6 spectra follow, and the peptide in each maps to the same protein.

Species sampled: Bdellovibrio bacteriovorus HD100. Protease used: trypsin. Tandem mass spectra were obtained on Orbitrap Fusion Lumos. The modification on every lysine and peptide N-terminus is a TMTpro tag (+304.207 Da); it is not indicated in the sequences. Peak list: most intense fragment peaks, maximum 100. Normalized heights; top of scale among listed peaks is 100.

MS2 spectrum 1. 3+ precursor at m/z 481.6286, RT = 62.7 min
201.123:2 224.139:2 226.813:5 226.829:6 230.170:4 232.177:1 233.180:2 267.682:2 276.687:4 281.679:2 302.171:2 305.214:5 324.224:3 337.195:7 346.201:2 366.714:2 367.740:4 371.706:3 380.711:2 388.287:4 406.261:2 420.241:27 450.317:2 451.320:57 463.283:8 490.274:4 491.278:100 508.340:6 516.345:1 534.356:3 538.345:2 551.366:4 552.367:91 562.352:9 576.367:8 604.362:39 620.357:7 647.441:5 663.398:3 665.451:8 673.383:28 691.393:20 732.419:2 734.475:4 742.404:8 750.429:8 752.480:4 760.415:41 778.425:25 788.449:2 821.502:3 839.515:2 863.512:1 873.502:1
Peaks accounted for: 451.320 y1 +K, 552.367 y2 +T, 276.687 y2 2+, 665.451 y3 +L, 752.480 y4 +S, 839.515 y5 +S, 420.241 b1 +D, 491.278 b2 +A, 604.362 b3 +L, 691.393 b4 +S, 778.425 b5 +S, 534.356 y2-H2O, 267.682 y2-H2O 2+, 647.441 y3-H2O, 324.224 y3-H2O 2+, 734.475 y4-H2O, 367.740 y4-H2O 2+, 821.502 y5-H2O, 673.383 b4-H2O, 760.415 b5-H2O, 873.502 b6-H2O, 463.283 a2, 576.367 a3, 663.398 a4, 750.429 a5, 201.123 internal LS, 302.171 internal SLT, 305.214 whole tag
Ranking: {"DALSSLTK": 0.99}

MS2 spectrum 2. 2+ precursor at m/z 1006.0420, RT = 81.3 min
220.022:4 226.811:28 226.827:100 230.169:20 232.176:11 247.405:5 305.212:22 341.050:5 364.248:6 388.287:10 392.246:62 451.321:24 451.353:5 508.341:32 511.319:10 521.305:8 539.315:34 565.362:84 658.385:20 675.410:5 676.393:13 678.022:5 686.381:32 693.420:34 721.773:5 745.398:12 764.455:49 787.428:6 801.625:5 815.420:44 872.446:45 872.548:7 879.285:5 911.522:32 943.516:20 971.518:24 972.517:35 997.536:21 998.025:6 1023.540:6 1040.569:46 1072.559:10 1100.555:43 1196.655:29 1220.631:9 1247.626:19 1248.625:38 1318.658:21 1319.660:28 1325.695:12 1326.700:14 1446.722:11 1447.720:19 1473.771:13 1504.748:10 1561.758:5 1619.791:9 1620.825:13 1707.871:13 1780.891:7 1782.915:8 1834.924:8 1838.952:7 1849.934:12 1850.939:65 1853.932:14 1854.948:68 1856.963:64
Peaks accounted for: 451.321 y1 +K, 508.341 y2 +G, 565.362 y3 +G, 693.420 y4 +Q, 764.455 y5 +A, 911.522 y6 +F, 1040.569 y7 +E, 1196.655 y9 +GV, 1325.695 y10 +E, 392.246 b1 +S, 539.315 b2 +F, 686.381 b3 +F, 815.420 b4 +E, 872.446 b5 +G, 971.518 b6 +V, 1100.555 b7 +E, 1247.626 b8 +F, 1318.658 b9 +A, 1446.722 b10 +Q, 675.410 y4-H2O, 676.393 y4-NH3, 1023.540 y7-NH3, 521.305 b2-H2O, 364.248 a1, 511.319 a2, 658.385 a3, 787.428 a4, 943.516 a6, 1072.559 a7, 997.536 precursor-NH3 2+, 305.212 whole tag, 1319.660 b9 iso1, 1326.700 y10 iso1, 1447.720 b10 iso1
Ranking: {"SFFEGVEFAQGGK": 0.99}

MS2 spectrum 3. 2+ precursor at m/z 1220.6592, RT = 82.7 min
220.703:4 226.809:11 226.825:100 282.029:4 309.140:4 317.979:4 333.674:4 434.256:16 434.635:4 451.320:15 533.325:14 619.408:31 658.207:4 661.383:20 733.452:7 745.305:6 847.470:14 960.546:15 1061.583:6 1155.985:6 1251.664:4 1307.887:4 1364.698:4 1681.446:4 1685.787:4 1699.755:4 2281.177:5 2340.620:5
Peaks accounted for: 451.320 y1 +K, 619.408 y3 +PA, 733.452 y4 +N, 1251.664 y8, 434.256 b1 +E, 533.325 b2 +V, 661.383 b3 +Q, 847.470 b4 +W, 960.546 b5 +L
Ranking: {"EVQWLTQQFENNPAK": 0.99}

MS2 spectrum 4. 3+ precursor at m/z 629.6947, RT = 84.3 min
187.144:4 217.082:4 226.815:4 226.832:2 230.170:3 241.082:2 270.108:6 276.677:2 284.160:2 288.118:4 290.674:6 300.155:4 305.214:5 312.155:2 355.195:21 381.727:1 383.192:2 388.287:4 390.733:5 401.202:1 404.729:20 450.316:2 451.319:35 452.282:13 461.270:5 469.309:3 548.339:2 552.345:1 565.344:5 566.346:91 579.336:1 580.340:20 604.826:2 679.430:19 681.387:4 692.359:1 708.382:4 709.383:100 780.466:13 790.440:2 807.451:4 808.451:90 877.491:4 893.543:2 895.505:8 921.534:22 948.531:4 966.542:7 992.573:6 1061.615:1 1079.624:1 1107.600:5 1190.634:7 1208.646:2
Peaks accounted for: 451.319 y1 +K, 566.346 y2 +D, 679.430 y3 +I, 895.505 y5 +DT, 966.542 y6 +A, 1079.624 y7 +I, 452.282 b1 +F, 580.340 b2 +Q, 709.383 b3 +E, 808.451 b4 +V, 921.534 b5 +I, 992.573 b6 +A, 1107.600 b7 +D, 1208.646 b8 +T, 548.339 y2-H2O, 877.491 y5-H2O, 948.531 y6-H2O, 1061.615 y7-H2O, 692.359 b3-NH3, 790.440 b4-H2O, 1190.634 b8-H2O, 552.345 a2, 681.387 a3, 893.543 a5, 217.082 internal DT, 270.108 internal ADT-H2O, 288.118 internal ADT, 300.155 internal IAD, 401.202 internal IADT, 305.214 whole tag
Ranking: {"FQEVIADTIDK": 0.99}

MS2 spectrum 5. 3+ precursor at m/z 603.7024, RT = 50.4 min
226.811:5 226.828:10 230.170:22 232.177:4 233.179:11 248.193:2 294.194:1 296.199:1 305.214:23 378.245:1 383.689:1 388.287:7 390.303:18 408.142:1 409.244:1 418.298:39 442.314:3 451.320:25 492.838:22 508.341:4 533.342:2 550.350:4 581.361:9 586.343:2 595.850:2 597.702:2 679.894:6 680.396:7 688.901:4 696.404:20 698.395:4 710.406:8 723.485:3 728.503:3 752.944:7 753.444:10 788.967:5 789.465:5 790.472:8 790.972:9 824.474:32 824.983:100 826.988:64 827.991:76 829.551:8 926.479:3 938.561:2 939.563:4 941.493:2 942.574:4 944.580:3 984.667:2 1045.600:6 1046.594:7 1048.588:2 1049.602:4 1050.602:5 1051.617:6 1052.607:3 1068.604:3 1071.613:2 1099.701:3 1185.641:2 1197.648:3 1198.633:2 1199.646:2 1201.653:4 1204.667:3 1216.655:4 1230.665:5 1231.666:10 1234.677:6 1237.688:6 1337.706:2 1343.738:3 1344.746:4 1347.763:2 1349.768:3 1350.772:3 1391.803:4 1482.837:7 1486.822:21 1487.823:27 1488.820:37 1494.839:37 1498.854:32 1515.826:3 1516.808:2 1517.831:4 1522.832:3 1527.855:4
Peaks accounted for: 451.320 y1 +K, 442.314 y2 2+ +K, 984.667 y3 +T, 492.838 y3 2+, 1099.701 y4 +D, 550.350 y4 2+, 1391.803 y6 +YE, 696.404 y6 2+, 418.298 b1 +I, 581.361 b2 +Y, 710.406 b3 +E, 926.479 b5 +DT, 679.894 b6 2+ +K, 390.303 a1, 597.702 precursor-H2O 3+, 305.214 whole tag, 680.396 b6 2+ iso1
Ranking: {"IYEDTKK": 0.99}

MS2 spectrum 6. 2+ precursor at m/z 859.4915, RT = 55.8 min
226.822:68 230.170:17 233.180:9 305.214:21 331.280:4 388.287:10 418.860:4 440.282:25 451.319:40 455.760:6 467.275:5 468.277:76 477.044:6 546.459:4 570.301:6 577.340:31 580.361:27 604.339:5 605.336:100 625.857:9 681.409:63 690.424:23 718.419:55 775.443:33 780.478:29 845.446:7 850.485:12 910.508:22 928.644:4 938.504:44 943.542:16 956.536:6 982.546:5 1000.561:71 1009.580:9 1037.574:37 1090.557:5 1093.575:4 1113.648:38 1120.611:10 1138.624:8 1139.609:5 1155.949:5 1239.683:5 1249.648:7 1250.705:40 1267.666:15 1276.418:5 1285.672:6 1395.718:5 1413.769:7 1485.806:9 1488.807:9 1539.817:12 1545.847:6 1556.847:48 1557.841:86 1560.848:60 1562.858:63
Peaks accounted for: 451.319 y1 +K, 580.361 y2 +E, 681.409 y3 +T, 780.478 y4 +V, 943.542 y5 +Y, 1000.561 y6 +G, 1113.648 y7 +L, 1250.705 y8 +H, 625.857 y8 2+, 468.277 b1 +Y, 605.336 b2 +H, 718.419 b3 +L, 775.443 b4 +G, 938.504 b5 +Y, 1037.574 b6 +V, 1138.624 b7 +T, 1267.666 b8 +E, 982.546 y6-H2O, 1120.611 b7-H2O, 1249.648 b8-H2O, 440.282 a1, 577.340 a2, 690.424 a3, 910.508 a5, 1009.580 a6, 850.485 precursor-H2O 2+, 305.214 whole tag
Ranking: {"YHLGYVTEK": 0.99}

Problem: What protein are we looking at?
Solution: oxoglutarate dehydrogenase (succinyl-transferring) (sucA, Q6MJP2).

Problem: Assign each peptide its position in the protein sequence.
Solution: SFFEGVEFAQGGK (34-46), EVQWLTQQFENNPAK (140-154), DALSSLTK (162-169), YHLGYVTEK (261-269), IYEDTKK (479-485), FQEVIADTIDK (767-777).

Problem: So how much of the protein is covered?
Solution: Of 901 residues, they cover 63 (7%).